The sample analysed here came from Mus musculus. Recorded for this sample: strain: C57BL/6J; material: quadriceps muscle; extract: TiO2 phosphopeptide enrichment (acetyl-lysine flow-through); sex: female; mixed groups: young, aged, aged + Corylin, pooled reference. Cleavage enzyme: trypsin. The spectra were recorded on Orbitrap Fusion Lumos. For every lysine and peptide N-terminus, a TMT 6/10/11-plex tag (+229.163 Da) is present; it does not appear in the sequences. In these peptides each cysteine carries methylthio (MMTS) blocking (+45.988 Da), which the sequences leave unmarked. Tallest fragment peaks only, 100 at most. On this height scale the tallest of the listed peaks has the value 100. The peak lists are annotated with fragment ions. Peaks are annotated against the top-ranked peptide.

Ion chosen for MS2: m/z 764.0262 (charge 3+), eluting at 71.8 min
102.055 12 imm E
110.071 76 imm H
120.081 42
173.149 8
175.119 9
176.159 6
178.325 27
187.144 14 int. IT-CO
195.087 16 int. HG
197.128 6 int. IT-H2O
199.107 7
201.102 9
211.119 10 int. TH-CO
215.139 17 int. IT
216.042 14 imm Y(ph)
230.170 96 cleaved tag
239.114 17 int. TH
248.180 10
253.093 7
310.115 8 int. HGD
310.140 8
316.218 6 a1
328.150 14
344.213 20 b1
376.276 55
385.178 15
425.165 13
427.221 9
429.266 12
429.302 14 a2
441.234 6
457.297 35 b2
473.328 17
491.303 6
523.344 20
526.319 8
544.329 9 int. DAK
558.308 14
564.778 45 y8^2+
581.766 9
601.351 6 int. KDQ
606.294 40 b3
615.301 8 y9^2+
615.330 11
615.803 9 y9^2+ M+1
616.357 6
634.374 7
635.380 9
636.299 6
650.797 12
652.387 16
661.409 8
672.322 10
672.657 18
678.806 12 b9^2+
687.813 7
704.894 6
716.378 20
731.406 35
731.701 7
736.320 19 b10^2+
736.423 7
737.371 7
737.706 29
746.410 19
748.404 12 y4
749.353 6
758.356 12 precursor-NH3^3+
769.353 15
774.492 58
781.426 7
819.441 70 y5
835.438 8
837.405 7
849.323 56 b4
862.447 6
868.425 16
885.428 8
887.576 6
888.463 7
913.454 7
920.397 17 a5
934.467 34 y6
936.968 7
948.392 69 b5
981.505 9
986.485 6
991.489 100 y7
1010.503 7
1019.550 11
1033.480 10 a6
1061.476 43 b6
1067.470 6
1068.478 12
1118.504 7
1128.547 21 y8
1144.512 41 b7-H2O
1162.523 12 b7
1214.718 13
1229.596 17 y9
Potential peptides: {"NICY[Phospho]VITHGDAKDQE": "confident"}
Formula: C89[13C]8H155N22[15N]2O33PS2
Monoisotopic mass: 2289.0577 Da
Precursor mass error: -0.4 ppm
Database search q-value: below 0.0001
Precursor neutral mass: 2289.057 Da